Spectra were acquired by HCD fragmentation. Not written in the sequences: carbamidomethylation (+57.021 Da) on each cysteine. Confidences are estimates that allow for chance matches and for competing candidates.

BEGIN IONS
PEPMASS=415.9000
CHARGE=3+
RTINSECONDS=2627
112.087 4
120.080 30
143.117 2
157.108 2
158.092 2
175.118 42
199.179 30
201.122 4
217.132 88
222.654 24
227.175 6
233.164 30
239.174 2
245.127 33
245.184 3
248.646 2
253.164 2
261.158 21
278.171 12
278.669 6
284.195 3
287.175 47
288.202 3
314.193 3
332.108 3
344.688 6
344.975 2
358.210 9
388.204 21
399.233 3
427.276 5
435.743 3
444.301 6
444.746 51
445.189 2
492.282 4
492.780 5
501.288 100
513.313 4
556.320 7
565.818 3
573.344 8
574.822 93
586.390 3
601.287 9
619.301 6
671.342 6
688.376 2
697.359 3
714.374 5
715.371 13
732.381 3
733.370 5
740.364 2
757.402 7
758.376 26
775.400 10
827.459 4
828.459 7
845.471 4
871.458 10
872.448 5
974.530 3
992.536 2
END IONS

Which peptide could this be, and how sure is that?
PFLISDELRR
Confidence: very strong, 99%

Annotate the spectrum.
imm. R-NH3 at 112.09; imm. F at 120.08; y(1)-H2O+ at 157.11; y(1)-NH3+ at 158.09; y(1)+ at 175.12; LI-CO internal at 199.18; IS internal at 201.12; a(2)+ at 217.13; y(3)++ at 222.65; LI internal at 227.18; FL-CO internal at 233.16; b(2)+ at 245.13; FL internal at 261.16; y(4)-H2O++ at 278.17; y(4)++ at 287.18; y(2)-NH3+ at 314.19; SDE internal at 332.11; y(5)++ at 344.69; b(3)+ at 358.21; y(6)++ at 388.20; ELR internal at 399.23; y(3)-NH3+ at 427.28; y(7)-H2O++ at 435.74; y(3)+ at 444.30; y(7)++ at 444.75; ISDE internal at 445.19; y(8)-H2O++ at 492.28; y(8)++ at 501.29; y(4)-NH3+ at 556.32; y(9)-H2O++ at 565.82; y(4)+ at 573.34; y(9)++ at 574.82; y(5)-NH3+ at 671.34; y(5)+ at 688.38; y(6)-NH3+ at 758.38; y(6)+ at 775.40; y(7)-NH3+ at 871.46

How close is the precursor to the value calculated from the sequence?
Compared with the calculated m/z (415.9032), the error amounts to -7.7 ppm.

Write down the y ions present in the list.
y1, y3, y4, y5, y6, y7, y8 and y9.

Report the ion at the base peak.
The ion y(8)++ accounts for m/z 501.288: the last 8 residues (LISDELRR), charge 2+.

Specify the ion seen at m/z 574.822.
The identity of the m/z 574.822 peak is y(9)++: the last 9 residues (FLISDELRR), charge 2+.